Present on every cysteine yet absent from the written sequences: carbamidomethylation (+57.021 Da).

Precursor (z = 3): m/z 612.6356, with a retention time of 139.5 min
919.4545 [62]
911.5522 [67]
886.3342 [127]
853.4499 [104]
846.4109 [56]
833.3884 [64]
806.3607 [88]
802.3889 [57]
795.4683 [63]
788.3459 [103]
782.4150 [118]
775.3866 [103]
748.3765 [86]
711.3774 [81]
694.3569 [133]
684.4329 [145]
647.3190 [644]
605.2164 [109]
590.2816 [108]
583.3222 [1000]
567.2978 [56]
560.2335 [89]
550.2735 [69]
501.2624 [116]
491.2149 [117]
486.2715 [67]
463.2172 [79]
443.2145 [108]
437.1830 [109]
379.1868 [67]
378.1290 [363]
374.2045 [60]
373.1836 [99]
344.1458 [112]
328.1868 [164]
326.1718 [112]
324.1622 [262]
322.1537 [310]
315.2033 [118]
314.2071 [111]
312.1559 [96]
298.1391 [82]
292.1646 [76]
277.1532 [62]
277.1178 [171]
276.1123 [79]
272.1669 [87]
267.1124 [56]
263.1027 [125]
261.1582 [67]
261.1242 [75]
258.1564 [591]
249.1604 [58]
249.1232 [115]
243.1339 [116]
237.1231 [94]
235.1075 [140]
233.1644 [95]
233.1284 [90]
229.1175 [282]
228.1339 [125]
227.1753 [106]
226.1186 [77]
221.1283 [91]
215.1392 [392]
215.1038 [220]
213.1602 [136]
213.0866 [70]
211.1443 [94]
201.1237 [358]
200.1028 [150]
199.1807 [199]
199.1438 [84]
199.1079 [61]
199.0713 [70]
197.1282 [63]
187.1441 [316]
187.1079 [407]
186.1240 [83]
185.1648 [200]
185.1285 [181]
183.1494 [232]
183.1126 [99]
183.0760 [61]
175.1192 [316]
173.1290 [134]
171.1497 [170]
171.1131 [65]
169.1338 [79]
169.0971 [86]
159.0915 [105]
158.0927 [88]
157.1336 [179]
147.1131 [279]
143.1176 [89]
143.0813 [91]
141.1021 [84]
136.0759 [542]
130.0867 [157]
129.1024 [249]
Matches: {"FDDLVESLAAQPIDM(ox)R": "99%"}
Elemental formula: C79H126N20O28S; Theoretical neutral mass: 1834.8771 Da; Precursor mass error: +4.3 ppm; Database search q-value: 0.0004; Protein's organism: Caenorhabditis elegans; Residues the ladder does not order: F1-D2, E6-S7
Fragment ions: 158.0927 = y1-NH3, 175.1192 = y1, 235.1075 = a2, 258.1564 = y2-CH4SO, 263.1027 = b2, 292.1646 = y5-CH4SO++, 322.1537 = y2, 324.1622 = y5++, 326.1718 = internal PID, 328.1868 = internal DLV, 344.1458 = internal DDL, 373.1836 = y3-CH4SO, 378.1290 = b3, 379.1868 = y6-H2O++, 437.1830 = y3, 443.2145 = internal DDLV, 463.2172 = a4, 486.2715 = y4-CH4SO, 491.2149 = b4, 550.2735 = y4, 583.3222 = y5-CH4SO, 590.2816 = b5, 647.3190 = y5, 711.3774 = y6-CH4SO, 775.3866 = y6, 782.4150 = y7-CH4SO, 788.3459 = b7-H2O, 806.3607 = b7, 846.4109 = y7, 853.4499 = y8-CH4SO, 919.4545 = b8

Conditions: The study covers Caenorhabditis elegans and Homo sapiens. The proteins underwent trypsin digestion. The spectra come from Q Exactive HF, and fragmentation was by HCD.